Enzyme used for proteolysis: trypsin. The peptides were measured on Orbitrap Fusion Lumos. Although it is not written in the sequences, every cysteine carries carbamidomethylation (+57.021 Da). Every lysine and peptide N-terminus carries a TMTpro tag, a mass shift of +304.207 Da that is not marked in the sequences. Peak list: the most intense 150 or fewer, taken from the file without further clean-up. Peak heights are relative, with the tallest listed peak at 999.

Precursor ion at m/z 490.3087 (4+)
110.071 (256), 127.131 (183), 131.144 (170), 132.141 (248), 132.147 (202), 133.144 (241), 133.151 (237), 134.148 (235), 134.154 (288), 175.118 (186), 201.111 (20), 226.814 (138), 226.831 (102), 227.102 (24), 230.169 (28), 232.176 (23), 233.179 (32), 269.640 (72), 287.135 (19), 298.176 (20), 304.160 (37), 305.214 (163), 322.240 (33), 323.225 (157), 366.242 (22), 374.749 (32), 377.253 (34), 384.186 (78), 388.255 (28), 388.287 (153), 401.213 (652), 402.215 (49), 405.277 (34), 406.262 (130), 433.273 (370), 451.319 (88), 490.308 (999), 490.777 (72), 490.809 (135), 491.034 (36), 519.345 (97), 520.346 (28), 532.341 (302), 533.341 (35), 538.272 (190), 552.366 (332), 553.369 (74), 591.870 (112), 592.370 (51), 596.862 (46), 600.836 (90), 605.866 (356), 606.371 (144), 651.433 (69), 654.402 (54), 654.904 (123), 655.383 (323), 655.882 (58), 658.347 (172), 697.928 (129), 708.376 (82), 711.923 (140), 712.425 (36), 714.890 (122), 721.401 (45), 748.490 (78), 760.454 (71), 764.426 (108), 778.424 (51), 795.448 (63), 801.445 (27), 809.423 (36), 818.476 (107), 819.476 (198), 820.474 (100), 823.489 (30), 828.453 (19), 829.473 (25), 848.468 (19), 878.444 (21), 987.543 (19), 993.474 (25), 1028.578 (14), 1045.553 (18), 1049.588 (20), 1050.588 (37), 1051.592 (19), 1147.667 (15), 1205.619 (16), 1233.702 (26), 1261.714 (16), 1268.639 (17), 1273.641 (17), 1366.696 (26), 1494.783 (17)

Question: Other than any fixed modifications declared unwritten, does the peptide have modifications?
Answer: Yes. To report: deamidation on N4.

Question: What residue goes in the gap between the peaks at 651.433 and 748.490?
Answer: Between the peaks lies a gap of 97.057, matching proline (P), for which the residue mass is 97.053.

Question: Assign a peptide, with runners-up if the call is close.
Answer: TLSN(+0.98)GKPVTK
Chance of being right: 0.98

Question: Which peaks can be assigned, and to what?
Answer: 127.131: reporter ion | 131.144: reporter ion | 132.141: reporter ion | 132.147: reporter ion | 133.144: reporter ion | 133.151: reporter ion | 134.148: reporter ion | 134.154: reporter ion | 298.176: int. PVT | 305.214: cleaved tag | 374.749: y(4)++ | 406.262: b(1) | 451.319: y(1) | 490.308: p++++ | 519.345: b(2) | 520.346: b(2) isotope | 552.366: y(2) | 553.369: y(2) isotope | 596.862: b(6)-H2O++ | 605.866: b(6)++ | 606.371: b(6)++ isotope | 651.433: y(3) | 654.402: b(7)++ | 711.923: y(8)-NH3++ | 712.425: y(8)-NH3++ isotope | 721.401: b(4) | 748.490: y(4) | 778.424: b(5)